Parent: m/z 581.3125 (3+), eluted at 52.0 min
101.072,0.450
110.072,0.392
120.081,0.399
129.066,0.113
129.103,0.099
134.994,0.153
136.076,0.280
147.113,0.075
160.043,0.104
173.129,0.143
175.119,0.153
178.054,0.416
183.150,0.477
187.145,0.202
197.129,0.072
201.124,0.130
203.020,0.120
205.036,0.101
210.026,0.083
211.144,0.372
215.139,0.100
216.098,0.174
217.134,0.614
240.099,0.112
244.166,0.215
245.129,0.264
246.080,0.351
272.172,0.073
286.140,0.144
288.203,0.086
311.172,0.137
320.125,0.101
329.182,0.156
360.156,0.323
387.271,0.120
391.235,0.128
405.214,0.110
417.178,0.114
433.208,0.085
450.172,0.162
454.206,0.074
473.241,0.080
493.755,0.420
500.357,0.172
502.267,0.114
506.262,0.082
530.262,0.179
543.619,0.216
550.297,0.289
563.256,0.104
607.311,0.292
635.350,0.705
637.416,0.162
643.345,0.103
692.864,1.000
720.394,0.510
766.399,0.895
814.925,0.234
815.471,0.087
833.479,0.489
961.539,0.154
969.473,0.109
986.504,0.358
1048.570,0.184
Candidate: LPFN(deam)GIIPSESASRPR [99%]
Mods: deamidation on N4; Calculated monoisotopic mass: 1740.9159 Da; Precursor error: -0.1 ppm; Explained intensity: 47%; Organism: Homo sapiens; Observed mass: 1740.916 Da
Ion assignments: 120.081 = imm. F, 175.119 = y1, 183.150 = a2, 211.144 = b2, 272.172 = y2, 286.140 = internal N(deam)GI, 320.125 = internal FN(deam)G, 360.156 = internal PFN(deam), 417.178 = internal PFN(deam)G, 433.208 = internal FN(deam)GI, 473.241 = b4, 493.755 = y9++, 502.267 = a5, 530.262 = b5, 543.619 = y15+++, 550.297 = y10++, 635.350 = y12++, 643.345 = b6, 692.864 = y13++, 766.399 = y14++, 814.925 = y15++, 969.473 = y9-NH3, 986.504 = y9

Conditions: The analysed material came from Homo sapiens. Sample details: strain: U2OS; material: cells; method: Q Exactive HF; fraction: F2. Proteolytic enzyme: trypsin. The experiment used HCD for fragmentation.